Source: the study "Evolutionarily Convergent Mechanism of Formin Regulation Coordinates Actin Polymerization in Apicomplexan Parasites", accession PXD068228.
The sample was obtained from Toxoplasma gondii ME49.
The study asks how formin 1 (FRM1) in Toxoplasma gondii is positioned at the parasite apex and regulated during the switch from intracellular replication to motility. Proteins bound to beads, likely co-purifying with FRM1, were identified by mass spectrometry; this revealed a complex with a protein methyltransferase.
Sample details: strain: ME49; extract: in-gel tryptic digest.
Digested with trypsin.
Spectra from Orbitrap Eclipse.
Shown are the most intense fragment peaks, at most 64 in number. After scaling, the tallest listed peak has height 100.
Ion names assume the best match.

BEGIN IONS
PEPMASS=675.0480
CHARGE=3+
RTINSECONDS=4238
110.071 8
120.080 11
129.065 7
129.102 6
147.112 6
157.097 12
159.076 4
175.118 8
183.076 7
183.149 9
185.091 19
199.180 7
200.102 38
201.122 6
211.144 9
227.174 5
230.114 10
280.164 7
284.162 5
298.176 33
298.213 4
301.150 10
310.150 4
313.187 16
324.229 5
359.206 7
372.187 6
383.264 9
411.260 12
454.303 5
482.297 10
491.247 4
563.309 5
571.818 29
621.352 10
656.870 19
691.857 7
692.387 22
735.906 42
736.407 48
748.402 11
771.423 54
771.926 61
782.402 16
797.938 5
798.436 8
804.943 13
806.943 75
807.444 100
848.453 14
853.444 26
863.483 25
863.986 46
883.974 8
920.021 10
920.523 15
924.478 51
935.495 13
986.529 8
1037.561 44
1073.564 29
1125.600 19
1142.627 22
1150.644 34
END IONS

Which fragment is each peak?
{"175.118": "y1", "359.206": "y3", "1142.627": "y11", "571.818": "y11^2", "621.352": "y12^2", "656.870": "y13^2", "692.387": "y14^2", "735.906": "y15^2", "771.423": "y16^2", "806.943": "y17^2", "863.483": "y18^2", "920.021": "y19^2", "185.091": "b2", "298.176": "b3", "411.260": "b4", "482.297": "b5", "1125.600": "y11-NH3", "563.309": "y11-NH3^2", "797.938": "y17-H2O^2", "798.436": "y17-NH3^2", "280.164": "b3-H2O", "157.097": "a2", "383.264": "a4", "454.303": "a5", "230.114": "internal AAS", "284.162": "internal VPS", "298.213": "internal LLA", "301.150": "internal AASA", "324.229": "internal PLL", "736.407": "y15^2 isotope", "771.926": "y16^2 isotope", "807.444": "y17^2 isotope", "863.986": "y18^2 isotope", "920.523": "y19^2 isotope"}

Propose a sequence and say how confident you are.
SPLLAASAAVPSATSALRPSR, probability 0.99

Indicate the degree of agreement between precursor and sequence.
Using the theoretical m/z of 675.0480, one obtains an error of 0.0 ppm.

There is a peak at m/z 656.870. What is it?
The signal at m/z 656.870 is annotated y13^2: the last 13 residues (AVPSATSALRPSR), charge 2+.

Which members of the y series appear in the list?
y1, y3, y11, y12, y13, y14, y15, y16, y17, y18 and y19.

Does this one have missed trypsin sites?
It has none.